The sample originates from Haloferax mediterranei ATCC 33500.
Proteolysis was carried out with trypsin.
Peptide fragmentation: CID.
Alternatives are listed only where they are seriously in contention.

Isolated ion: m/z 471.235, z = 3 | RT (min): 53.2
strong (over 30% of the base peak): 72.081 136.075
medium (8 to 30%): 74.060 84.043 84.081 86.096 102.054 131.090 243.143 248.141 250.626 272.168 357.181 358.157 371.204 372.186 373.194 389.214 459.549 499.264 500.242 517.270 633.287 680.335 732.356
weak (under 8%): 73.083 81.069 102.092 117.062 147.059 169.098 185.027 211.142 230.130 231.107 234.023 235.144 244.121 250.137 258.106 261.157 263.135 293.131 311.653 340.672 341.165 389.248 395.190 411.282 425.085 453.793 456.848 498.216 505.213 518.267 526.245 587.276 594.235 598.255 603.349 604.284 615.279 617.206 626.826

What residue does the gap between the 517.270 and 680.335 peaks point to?
The separation is 163.065, consistent with tyrosine (Y) at residue mass 163.063.

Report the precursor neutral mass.
1410.683 Da, from (m/z − 1.00728) × 3.

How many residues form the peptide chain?
A total of 11 residues.

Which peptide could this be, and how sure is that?
QFLEDVYQQNK (prob. 99%)

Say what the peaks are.
imm. Y (136.08) | imm. V (72.08) | y4 (517.27) | b5 (633.29) | imm. K-17 (84.08) | imm. L/I (86.10) | y1(2+) (74.06) | y5 (680.34) | b3-18 (371.20) | y4-18 (499.26) | b3 (389.21) | y2-18 (243.14) | imm. E (102.05) | y4-17(2+) (250.63) | b6 (732.36) | a2 (248.14) | b3-17 (372.19) | b5-18 (615.28) | y5(2+) (340.67) | imm. V iso1 (73.08) | b4 (518.27) | y2 (261.16)

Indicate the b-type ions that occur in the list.
b3, b4, b5 and b6.